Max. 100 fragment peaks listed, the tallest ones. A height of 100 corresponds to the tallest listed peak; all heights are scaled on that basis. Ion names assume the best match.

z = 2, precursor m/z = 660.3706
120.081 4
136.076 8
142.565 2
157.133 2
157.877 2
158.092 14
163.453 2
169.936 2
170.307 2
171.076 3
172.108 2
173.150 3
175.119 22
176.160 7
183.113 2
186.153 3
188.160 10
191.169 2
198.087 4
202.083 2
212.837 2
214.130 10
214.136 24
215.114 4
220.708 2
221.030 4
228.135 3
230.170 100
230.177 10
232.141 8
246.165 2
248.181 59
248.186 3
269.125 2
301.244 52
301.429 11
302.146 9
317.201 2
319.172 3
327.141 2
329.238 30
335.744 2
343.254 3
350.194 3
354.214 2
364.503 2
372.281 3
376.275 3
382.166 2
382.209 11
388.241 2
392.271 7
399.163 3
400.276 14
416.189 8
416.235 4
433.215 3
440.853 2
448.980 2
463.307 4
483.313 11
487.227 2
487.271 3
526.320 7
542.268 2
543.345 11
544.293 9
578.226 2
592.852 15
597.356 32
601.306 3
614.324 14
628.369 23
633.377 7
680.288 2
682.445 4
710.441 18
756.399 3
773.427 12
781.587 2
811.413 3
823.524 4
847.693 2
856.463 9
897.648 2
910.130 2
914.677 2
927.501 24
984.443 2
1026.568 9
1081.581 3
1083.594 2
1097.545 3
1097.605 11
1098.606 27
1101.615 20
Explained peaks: 175.119 [y1] | 232.141 [y2] | 319.172 [y3] | 433.215 [y4] | 773.427 [y7] | 329.238 [b1] | 400.276 [b2] | 158.092 [y1-NH3] | 214.130 [y2-H2O] | 215.114 [y2-NH3] | 302.146 [y3-NH3] | 416.189 [y4-NH3] | 756.399 [y7-NH3] | 856.463 [y8-CH4SO] | 927.501 [y9-CH4SO] | 483.313 [b3-CH4SO] | 597.356 [b4-CH4SO] | 710.441 [b5-CH4SO] | 823.524 [b6-CH4SO] | 301.244 [a1] | 372.281 [a2] | 628.369 [parent-CH4SO(2+)] | 230.170 [intact tag]
Peptide call: [TMT6plex]-VAM[Oxidation]NILNSGR, secure
Elemental formula: C52[13C]4H99N16[15N]O17S; Error: +2.8 ppm; Intensity explained: 51%; Backbone bonds with an ion: 7 of 9; Organism: Mus musculus; Measured neutral mass: 1318.727 Da; Residues the ladder does not order: N4-L6

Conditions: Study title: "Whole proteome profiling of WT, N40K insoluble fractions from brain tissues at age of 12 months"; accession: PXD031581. Sample organism: Mus musculus. The digesting enzyme was trypsin. Acquisition: HCD on Q Exactive HF.